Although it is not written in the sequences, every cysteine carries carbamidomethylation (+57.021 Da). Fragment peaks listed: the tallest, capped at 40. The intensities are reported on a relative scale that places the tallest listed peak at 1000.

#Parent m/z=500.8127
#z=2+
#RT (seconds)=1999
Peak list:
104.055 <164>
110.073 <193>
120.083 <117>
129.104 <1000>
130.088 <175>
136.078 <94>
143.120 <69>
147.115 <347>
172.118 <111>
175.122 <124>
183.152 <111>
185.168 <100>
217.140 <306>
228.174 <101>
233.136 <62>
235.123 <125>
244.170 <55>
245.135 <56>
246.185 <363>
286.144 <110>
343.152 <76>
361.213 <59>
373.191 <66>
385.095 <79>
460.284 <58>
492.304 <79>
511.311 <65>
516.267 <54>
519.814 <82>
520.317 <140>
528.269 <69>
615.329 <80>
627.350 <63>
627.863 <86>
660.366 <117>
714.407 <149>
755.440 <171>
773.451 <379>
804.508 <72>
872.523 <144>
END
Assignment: KVLAEVDVK
Probability: 99%
Lower-ranked matches: nothing close
Modified residues: none | Formula: C45H81N11O14 | Theoretical neutral mass: 999.5964 Da | Matched intensity: 51%
Fragment assignments: 129.104: y1-H2O, 130.088: y1-NH3, 147.115: y1, 228.174: b2, 246.185: y2, 361.213: y3, 460.284: y4, 492.304: precursor-NH3^2, 660.366: y6, 755.440: b7, 773.451: y7, 872.523: y8

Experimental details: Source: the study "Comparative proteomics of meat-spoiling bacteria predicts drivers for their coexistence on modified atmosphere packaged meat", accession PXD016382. Sample conditions: material: bacterial cells; medium: meat simulation medium; time: exponential growth phase. Digestion protease: trypsin. Recorded with HCD fragmentation (instrument: Q Exactive HF-X).